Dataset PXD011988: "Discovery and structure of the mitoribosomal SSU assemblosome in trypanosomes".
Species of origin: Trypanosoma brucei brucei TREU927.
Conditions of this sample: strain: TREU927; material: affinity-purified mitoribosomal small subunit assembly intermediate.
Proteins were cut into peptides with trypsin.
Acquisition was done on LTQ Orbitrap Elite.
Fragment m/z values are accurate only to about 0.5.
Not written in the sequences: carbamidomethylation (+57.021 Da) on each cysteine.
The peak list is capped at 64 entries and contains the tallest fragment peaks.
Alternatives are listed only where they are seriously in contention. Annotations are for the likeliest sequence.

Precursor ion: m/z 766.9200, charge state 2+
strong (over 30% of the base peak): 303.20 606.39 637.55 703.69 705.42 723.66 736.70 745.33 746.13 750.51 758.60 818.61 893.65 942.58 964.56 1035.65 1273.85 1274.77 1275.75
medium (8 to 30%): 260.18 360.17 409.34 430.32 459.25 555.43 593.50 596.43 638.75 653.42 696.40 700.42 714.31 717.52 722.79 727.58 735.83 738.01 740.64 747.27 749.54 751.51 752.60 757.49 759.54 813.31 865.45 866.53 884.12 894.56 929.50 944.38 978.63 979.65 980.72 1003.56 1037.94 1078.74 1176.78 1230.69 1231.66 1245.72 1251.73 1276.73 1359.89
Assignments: 653.42: y5, 865.45: y7, 978.63: y8, 1176.78: y10, 1273.85: y11, 637.55: y11²⁺, 260.18: b2, 555.43: b5, 749.54: b7-H2O
Shortlist:
  KMPVVLVITMMDR (0.90)
PTMs: none
Calculated mass: 1531.8288 Da
Error: -2.2 ppm
Intensity explained: 13%
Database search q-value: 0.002
From protein: G domain-containing protein (Tb11.03.0660, Q387K3)
Precursor neutral mass: 1531.825 Da
Residues the ladder does not order: K1-M2, V7-I8, T9-R13